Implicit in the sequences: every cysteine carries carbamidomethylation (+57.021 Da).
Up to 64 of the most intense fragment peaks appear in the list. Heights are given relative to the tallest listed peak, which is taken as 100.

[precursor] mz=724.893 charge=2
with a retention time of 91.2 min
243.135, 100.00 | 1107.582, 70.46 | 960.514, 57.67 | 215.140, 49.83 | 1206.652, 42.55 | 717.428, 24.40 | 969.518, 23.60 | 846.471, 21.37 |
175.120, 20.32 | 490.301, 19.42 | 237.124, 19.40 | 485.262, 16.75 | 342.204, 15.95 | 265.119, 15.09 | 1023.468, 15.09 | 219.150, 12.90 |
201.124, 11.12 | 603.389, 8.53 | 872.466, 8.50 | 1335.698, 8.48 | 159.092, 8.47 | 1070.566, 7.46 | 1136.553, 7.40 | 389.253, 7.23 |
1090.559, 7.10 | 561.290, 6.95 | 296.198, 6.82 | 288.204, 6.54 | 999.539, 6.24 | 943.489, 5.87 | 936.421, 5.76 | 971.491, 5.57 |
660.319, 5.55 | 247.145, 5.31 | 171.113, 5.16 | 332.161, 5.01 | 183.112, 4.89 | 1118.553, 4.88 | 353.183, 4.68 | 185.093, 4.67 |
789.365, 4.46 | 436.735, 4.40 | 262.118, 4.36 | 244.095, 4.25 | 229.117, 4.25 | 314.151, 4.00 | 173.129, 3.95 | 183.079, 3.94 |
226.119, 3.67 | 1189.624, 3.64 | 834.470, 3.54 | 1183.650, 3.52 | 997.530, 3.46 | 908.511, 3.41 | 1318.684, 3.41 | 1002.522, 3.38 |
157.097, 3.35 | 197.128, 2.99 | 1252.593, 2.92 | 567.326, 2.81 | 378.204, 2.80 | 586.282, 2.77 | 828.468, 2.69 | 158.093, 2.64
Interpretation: IEVFNENITTLR
How sure: confident, 99%
Competing matches: none
PTMs: none; Share of listed intensity explained: 67%; Bonds covered: 11 of 11; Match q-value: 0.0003; Taxon: Bombyx mori; Order not shown by the fragments: none
Ion assignments: y1 175.120, y2 288.204, y3 389.253, y4 490.301, y5 603.389, y6 717.428, y7 846.471, y8 960.514, y9 1107.582, y10 1206.652, y11 1335.698, b2 243.135, b3 342.204, y1-NH3 158.093, y7-H2O 828.468, y8-NH3 943.489, y9-NH3 1090.559, y10-NH3 1189.624, a2 215.140, internal EV-CO 201.124, internal VF-CO 219.150, internal EV 229.117, internal NE 244.095, internal VF 247.145, internal FN 262.118
Likely also present: TYITPPGEGFLPR, charge 2, m/z 724.38; its peaks: b2 265.119, b3 378.204, y8 872.466, y9 969.518, y10 1070.566, y11 1183.650

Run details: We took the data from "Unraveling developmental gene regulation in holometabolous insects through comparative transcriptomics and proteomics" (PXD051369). The sample originates from Bombyx mori. Sample details: material: whole animal; time: pupa, day 3 post-pupation; stage: pupa. The proteins had been digested by trypsin. The instrument was Orbitrap Exploris 480, and the fragmentation method was HCD.